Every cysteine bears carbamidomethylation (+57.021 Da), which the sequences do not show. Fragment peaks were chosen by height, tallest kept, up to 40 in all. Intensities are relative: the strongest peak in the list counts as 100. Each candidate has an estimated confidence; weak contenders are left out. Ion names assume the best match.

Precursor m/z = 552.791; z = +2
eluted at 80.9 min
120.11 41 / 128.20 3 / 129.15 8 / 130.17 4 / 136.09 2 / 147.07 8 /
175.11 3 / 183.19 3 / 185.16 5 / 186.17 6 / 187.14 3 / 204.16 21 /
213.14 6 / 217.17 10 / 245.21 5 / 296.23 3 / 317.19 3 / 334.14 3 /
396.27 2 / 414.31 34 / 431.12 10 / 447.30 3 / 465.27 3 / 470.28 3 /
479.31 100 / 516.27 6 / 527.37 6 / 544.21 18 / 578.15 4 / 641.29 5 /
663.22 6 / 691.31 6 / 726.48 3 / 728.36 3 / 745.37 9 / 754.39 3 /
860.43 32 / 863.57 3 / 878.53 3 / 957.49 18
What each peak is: 147.07 y_1, 204.16 y_2, 317.19 y_3, 414.31 y_4, 527.37 y_5, 745.37 y_6, 860.43 y_7, 431.12 y_7++, 957.49 y_8, 479.31 y_8++, 245.21 b_2, 578.15 b_4, 691.31 b_5, 129.15 y_1-H2O, 186.17 y_2-H2O, 396.27 y_4-H2O, 728.36 y_6-NH3, 217.17 a_2
Sequence: FPDW[Dioxidation]LPLGK
Certainty: probable, 90%
Lower-ranked matches: n/a
Monoisotopic mass: 1103.5651 Da
Share of listed intensity explained: 69%
Bond coverage: 8 of 8
Precursor neutral mass: 1103.567 Da
Order not shown by the fragments: none

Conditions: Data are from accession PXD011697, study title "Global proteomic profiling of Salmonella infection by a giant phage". The sample originates from Salmonella phage SPN3US. Conditions of this sample: material: cells; medium: M9CA medium with glucose. Protease: trypsin. Instrument of acquisition: Orbitrap Fusion Lumos. Fragment tolerance: 0.5 m/z.